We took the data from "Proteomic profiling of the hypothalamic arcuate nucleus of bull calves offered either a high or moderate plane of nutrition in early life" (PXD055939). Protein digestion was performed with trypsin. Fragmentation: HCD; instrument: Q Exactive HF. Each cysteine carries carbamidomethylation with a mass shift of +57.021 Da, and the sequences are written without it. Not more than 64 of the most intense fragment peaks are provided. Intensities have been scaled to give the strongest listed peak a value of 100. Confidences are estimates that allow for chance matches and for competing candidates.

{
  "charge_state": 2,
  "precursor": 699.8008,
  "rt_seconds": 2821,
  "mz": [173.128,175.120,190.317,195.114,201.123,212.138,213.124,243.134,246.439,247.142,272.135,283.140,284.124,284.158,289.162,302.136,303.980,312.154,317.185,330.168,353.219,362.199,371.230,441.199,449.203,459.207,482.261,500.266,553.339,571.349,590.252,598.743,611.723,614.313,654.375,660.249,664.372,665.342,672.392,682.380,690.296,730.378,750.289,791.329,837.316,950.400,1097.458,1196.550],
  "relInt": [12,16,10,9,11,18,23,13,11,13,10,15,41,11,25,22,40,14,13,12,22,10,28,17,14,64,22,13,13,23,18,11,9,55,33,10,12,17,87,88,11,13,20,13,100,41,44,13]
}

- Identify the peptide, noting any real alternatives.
  DSVFLSCGEDNR
ID confidence: near certain

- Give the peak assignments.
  {"175.120": "y1 +R", "289.162": "y2 +N", "590.252": "y5 +GED", "750.289": "y6 +C", "837.316": "y7 +S", "950.400": "y8 +L", "1097.458": "y9 +F", "1196.550": "y10 +V", "302.136": "b3 +DSV", "449.203": "b4 +F", "272.135": "y2-17", "284.124": "b3-18", "791.329": "b7-18"}

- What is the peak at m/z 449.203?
  m/z 449.203 is assigned as b4, that is, the first 4 residues (DSVF), charge 1+.